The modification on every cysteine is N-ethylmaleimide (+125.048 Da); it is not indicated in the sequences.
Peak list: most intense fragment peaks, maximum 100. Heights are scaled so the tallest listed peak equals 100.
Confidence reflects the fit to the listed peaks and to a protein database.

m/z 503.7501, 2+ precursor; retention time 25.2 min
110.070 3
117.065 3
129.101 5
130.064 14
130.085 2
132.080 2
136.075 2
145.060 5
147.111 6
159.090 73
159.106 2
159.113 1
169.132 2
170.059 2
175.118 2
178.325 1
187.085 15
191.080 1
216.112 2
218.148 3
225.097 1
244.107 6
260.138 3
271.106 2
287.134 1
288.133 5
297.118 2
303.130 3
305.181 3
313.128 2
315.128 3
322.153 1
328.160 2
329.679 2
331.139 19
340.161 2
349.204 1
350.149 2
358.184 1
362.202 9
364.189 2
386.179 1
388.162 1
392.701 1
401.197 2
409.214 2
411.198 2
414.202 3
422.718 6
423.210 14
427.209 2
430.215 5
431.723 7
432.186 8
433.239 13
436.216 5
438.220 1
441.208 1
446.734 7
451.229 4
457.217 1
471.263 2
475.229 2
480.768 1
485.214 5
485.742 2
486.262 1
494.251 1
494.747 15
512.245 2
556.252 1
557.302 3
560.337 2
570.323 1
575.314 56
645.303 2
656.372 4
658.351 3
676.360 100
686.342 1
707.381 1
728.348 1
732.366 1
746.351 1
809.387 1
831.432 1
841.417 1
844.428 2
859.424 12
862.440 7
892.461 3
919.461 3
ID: SGWTAAAGSAK
Certainty: firm, 99%
Molecular formula: C43H67N13O15; Theoretical neutral mass: 1005.4880 Da; Precursor error: -2.3 ppm; Intensity explained: 73%; Cleavages seen: 9 of 10; Measured neutral mass: 1005.486 Da; Residues the ladder does not order: none
Matched peaks:
  147.111 y1
  218.148 y2
  305.181 y3
  362.202 y4
  433.239 y5
  575.314 y7
  676.360 y8
  862.440 y9
  431.723 y9²⁺
  919.461 y10
  145.060 b2
  331.139 b3
  432.186 b4
  645.303 b7
  129.101 y1-H2O
  130.085 y1-NH3
  486.262 y6-H2O
  557.302 y7-H2O
  658.351 y8-H2O
  329.679 y8-H2O²⁺
  844.428 y9-H2O
  422.718 y9-H2O²⁺
  423.210 y9-NH3²⁺
  451.229 y10-H2O²⁺
  313.128 b3-H2O
  485.214 b5-H2O
  556.252 b6-H2O
  117.065 a2
  494.747 precursor-H2O²⁺
  216.112 int. GW-CO
  244.107 int. GW
  260.138 int. WT-CO
  287.134 int. AAGS
  288.133 int. WT
  159.090 imm W

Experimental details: The study covers Yarrowia lipolytica and Rhodotorula toruloides. The study tests whether lipid accumulation in nitrogen- or phosphorus-limited oleaginous yeasts comes from higher lipid biosynthetic flux or from less dilution by growth, using 13C-glucose tracing and quantitative proteomics in Rhodotorula toruloides and Yarrowia lipolytica. These runs are label-free, absolute-quantification proteomics of R. toruloides lysate spiked with the UPS2 standard and fractionated by reverse-phase HPLC. Digestion of the proteins employed trypsin. Fragmentation = HCD.